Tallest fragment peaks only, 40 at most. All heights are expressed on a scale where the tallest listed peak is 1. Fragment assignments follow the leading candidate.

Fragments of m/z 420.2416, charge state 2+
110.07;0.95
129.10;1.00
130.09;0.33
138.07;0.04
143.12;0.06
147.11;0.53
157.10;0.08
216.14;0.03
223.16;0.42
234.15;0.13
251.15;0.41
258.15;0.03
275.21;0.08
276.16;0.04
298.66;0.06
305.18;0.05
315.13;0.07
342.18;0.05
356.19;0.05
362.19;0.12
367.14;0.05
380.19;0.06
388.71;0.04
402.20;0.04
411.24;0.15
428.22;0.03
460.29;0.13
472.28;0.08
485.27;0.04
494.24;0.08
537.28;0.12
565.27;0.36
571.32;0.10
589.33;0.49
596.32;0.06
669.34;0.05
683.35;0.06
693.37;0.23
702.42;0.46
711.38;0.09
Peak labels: 110.07 = imm(H), 129.10 = y1-H2O, 130.09 = y1-NH3, 147.11 = y1, 223.16 = a2, 251.15 = b2, 275.21 = y2, 315.13 = int. EGGA, 362.19 = b3-H2O, 380.19 = b3, 411.24 = parent-H2O^2+, 460.29 = y5, 494.24 = b5, 537.28 = a6, 565.27 = b6, 571.32 = y6-H2O, 589.33 = y6, 693.37 = b7, 702.42 = y7
Likeliest peptide: HLEGGAKK
Confidence: 0.99
Modifications: none | Formula: C36H62N12O11 | Calculated mass: 838.4661 Da | Cleavages seen: 6 of 7 | From protein: Glyceraldehyde-3-phosphate dehydrogenase (SAMN02745219_00963, A0A1M6DLS5)

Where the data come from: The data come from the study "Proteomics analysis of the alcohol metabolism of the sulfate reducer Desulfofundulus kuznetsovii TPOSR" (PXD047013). organism=Desulfofundulus sp. TPOSR. Recorded for this sample: strain: TPOSR (DSM 110707); genome: GCF_011393055.1; material: cells; treatment: lactate (20 mM) as electron donor; time: mid-exponential phase. The digestion used trypsin. The mass spectrometer used was Orbitrap Exploris 480, with HCD as the fragmentation method.